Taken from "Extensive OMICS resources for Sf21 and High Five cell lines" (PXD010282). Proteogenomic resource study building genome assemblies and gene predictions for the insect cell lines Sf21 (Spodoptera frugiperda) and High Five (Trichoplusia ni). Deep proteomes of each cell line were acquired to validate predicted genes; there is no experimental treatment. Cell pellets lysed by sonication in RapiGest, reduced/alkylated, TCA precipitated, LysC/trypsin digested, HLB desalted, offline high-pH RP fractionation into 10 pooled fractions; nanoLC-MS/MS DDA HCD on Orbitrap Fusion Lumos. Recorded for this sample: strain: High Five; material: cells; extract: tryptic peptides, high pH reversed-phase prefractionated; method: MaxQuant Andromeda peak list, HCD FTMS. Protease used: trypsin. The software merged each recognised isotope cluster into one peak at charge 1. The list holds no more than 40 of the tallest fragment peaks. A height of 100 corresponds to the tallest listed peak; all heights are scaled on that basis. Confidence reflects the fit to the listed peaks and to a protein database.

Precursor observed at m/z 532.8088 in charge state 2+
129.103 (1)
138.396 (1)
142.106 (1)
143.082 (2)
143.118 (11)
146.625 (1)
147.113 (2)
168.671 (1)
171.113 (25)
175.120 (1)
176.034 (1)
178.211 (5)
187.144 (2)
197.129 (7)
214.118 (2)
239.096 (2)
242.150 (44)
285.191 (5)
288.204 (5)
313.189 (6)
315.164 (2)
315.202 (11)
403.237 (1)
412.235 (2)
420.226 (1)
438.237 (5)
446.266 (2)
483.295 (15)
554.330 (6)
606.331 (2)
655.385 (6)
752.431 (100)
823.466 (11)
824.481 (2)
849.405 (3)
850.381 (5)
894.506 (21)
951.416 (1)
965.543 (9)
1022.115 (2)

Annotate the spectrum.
{"y(1)": 147.113, "y(3)": 315.202, "y(5)": 483.295, "y(6)": 554.330, "y(7)": 655.385, "y(8)": 752.431, "y(9)": 823.466, "y(9)++": 412.235, "y(10)": 894.506, "y(11)": 965.543, "b(2)": 171.113, "b(3)": 242.150, "b(4)": 313.189, "y(1)-H2O": 129.103, "y(9)-H2O++": 403.237, "a(2)": 143.118, "a(4)": 285.191, "internal AA": 143.082, "internal AAA": 214.118, "internal PTAPA": 438.237}

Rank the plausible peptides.
1. VAAAPTAPAPAK: 99%

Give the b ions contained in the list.
b2, b3 and b4.